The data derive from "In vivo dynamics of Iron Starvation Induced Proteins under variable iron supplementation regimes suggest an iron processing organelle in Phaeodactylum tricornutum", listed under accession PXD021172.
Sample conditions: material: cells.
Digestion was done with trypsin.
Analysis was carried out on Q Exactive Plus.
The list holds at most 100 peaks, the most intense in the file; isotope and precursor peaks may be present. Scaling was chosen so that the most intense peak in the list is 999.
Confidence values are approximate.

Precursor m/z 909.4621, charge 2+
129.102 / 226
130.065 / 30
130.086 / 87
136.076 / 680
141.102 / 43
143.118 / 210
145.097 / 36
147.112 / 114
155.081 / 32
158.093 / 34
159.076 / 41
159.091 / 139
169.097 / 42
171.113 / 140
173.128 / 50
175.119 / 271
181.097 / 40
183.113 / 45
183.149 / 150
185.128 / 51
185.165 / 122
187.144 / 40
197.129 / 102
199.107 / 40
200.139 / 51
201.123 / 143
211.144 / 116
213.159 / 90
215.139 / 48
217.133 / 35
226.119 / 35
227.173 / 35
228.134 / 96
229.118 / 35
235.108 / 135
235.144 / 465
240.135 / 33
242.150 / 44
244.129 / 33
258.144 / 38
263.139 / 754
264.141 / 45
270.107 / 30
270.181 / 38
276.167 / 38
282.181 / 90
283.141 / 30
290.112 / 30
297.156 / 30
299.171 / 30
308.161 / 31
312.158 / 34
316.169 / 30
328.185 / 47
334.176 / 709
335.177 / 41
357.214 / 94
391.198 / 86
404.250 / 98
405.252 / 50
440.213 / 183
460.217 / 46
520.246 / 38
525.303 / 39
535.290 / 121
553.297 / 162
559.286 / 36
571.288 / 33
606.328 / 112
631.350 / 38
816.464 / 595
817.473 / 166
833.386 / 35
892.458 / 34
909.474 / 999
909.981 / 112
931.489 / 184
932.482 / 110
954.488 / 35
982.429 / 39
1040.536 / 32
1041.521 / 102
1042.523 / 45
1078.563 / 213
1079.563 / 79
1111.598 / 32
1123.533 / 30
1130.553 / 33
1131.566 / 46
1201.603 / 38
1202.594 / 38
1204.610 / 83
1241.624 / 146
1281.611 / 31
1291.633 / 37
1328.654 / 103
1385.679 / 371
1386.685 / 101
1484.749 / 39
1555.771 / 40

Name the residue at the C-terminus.
Lysine, symbol K.

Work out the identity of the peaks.
147.112 [y(1) +K], 404.250 [y(4) +SAV], 535.290 [y(5) +M], 606.328 [y(6) +A], 816.464 [y(8) +PL], 931.489 [y(9) +D], 1078.563 [y(10) +F], 1241.624 [y(11) +Y], 1328.654 [y(12) +S], 1385.679 [y(13) +G], 1484.749 [y(14) +V], 1555.771 [y(15) +A], 263.139 [b(2) +VY], 334.176 [b(3) +A], 129.102 [y(1)-H2O], 130.086 [y(1)-NH3], 316.169 [b(3)-H2O], 559.286 [b(6)-H2O], 235.144 [a(2)], 143.118 [int. AV-CO], 159.076 [int. SA], 171.113 [int. AV], 183.149 [int. PL-CO], 185.128 [int. LA], 211.144 [int. PL], 226.119 [int. VGS-H2O], 228.134 [int. AVG], 235.108 [int. YA], 240.135 [int. SAV-H2O], 244.129 [int. VGS], 258.144 [int. SAV], 282.181 [int. PLA], 391.198 [int. YAVG], 571.288 [int. PLAMSA], 136.076 [imm Y], 264.141 [b(2) iso1], 335.177 [b(3) iso1], 405.252 [y(4) iso1], 817.473 [y(8) iso1], 1079.563 [y(10) iso1], 1386.685 [y(13) iso1]

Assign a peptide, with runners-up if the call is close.
VYAVGSYFDPLAMSAVK
Chance of being right: 99%

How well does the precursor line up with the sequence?
The error is +1.5 ppm, given a calculated m/z of 909.4608.

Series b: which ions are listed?
b2 and b3.